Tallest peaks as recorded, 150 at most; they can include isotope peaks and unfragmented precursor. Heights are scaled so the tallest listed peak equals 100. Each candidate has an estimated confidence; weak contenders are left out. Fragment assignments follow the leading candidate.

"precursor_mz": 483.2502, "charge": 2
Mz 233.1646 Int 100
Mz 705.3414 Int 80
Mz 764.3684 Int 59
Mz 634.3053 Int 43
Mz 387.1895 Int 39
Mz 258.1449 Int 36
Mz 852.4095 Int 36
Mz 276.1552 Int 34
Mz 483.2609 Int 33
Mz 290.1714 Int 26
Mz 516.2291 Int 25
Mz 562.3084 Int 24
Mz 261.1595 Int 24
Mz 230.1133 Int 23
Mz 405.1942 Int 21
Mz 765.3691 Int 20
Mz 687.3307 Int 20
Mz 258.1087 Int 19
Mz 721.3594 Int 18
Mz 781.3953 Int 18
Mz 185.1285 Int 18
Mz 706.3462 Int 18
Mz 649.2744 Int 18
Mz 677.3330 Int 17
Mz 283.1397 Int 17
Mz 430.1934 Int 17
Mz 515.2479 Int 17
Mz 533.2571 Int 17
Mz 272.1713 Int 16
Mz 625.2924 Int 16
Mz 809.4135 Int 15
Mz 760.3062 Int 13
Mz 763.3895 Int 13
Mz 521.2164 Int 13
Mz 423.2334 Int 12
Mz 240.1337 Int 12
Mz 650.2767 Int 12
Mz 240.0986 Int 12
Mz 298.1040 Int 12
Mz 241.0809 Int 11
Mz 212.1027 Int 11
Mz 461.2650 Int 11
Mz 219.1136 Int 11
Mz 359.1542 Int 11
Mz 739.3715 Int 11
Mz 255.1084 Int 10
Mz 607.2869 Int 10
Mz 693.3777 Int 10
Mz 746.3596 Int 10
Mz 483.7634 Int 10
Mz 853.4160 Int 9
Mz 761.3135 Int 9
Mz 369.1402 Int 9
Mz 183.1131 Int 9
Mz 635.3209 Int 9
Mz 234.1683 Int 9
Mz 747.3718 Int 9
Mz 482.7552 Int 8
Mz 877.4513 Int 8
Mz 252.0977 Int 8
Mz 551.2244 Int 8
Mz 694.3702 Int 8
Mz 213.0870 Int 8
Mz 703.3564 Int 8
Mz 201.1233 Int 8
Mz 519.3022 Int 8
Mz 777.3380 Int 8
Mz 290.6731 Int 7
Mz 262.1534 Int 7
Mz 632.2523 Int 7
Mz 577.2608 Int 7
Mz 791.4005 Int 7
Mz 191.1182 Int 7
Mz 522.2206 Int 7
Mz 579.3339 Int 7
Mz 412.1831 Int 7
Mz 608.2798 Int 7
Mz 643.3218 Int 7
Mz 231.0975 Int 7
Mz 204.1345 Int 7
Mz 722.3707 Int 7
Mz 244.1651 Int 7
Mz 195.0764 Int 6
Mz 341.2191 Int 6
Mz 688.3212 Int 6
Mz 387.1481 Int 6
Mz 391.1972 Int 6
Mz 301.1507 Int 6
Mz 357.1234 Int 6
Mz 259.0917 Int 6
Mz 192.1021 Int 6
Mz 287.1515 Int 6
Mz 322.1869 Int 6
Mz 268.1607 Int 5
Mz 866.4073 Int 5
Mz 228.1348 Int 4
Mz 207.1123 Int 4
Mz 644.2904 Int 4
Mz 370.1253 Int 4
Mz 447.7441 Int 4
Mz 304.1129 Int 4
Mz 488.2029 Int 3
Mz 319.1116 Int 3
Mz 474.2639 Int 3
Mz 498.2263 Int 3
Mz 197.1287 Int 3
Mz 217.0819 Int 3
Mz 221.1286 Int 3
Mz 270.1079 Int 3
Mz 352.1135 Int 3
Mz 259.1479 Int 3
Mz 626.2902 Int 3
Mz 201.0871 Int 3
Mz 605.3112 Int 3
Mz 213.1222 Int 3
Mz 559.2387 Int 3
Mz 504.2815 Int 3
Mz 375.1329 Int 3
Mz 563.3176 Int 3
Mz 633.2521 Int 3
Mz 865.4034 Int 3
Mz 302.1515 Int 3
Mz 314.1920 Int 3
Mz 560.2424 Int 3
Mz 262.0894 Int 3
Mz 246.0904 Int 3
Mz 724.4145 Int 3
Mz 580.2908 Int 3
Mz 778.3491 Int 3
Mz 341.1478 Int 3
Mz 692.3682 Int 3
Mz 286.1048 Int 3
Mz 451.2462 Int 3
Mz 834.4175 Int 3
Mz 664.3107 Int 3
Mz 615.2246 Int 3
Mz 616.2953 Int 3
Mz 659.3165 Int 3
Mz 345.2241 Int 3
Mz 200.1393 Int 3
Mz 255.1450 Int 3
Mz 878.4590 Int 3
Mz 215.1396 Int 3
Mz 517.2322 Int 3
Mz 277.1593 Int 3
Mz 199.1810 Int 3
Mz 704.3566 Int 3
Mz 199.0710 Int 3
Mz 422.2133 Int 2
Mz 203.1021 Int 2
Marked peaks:
y2 +EK	276.16
y3 +E	405.19
y4 +Q	533.26
y5 +T	634.31
y6 +A	705.34
y7 +F	852.41
b2 +LF	261.16
y2-H2O	258.14
y3-H2O	387.19
y4-H2O	515.25
y4-NH3	516.23
y5-H2O	616.30
y6-H2O	687.33
y6-NH3	688.32
a2	233.16
internal ATQ-H2O	283.14
internal ATQ	301.15
internal TQE-H2O	341.15
internal TQE	359.15
internal QEE-H2O	369.14
internal QEE	387.15
internal ATQE	430.19
a2 13C	234.17
y2-H2O 13C	259.15
y2 13C	277.16
y4-NH3 13C	517.23
y6 13C	706.35
y7 13C	853.42
Putative peptide: LFATQEEK
Confidence: 0.99
Mods: none | Intensity explained: 39% | Bond coverage: 6 of 7 | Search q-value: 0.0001 | Protein: Membrane insertase YidC/Oxa/ALB C-terminal domain-containing protein (LMXM_11_1180, E9ANQ7) | Taxon: Leishmania mexicana | Precursor neutral mass: 964.486 Da

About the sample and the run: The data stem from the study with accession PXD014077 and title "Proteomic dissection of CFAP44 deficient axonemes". The sample under study is from Leishmania mexicana MHOM/GT/2001/U1103. Sample details: strain: MHOM/GT/2001/U1103 Cas9 T7; material: flagellar skeletons (axonemes) of promastigotes; genotype: parental (Cas9 T7); extract: detergent- and salt-insoluble flagellar skeleton fraction. The protein sample was treated with trypsin for digestion. Mass spectrometer: Q Exactive. Fragmentation method: HCD.